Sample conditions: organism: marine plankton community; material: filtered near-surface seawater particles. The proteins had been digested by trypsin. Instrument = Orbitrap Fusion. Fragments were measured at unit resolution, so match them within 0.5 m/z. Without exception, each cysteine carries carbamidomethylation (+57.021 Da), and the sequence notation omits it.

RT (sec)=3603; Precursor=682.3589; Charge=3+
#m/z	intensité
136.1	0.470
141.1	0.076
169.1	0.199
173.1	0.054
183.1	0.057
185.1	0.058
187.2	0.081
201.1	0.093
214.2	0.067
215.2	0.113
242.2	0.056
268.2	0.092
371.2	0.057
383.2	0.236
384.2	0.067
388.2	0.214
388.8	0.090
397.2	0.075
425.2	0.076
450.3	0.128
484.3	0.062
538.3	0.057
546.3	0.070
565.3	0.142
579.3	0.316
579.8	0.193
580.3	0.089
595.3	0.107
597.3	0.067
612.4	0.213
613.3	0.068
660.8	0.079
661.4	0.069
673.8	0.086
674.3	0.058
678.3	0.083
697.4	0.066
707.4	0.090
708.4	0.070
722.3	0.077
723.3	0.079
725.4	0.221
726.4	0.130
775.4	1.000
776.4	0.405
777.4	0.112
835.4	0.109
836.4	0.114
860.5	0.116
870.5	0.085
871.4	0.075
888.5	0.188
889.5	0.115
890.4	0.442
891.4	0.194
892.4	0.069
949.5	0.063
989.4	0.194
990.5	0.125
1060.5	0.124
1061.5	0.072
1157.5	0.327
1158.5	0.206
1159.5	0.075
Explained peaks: 136.1 imm(Y); 214.2 a2; 242.2 b2; 388.2 y7^2; 425.2 b4-NH3; 450.3 y4; 484.3 b9-H2O^2; 538.3 b5-NH3; 565.3 y5; 579.3 y11^2; 595.3 b6-NH3; 612.4 b6; 613.3 b6 13C; 660.8 y12^2; 678.3 y6; 697.4 a7; 707.4 b7-H2O; 725.4 b7; 726.4 b7 13C; 775.4 y7; 776.4 y7 13C; 860.5 a8; 870.5 b8-H2O; 888.5 b8; 889.5 b8 13C; 890.4 y8; 891.4 y8 13C; 989.4 y9; 990.5 y9 13C; 1060.5 y10; 1061.5 y10 13C; 1157.5 y11; 1158.5 y11 13C
Peptide: QIAELGIYPAVDPLDSTSR - moderate, 65% or QIAEIGIYPAVDPLDSTSR - very low, 35%
These differ only by I and L, which have the same mass.
Observed mass: 2044.055 Da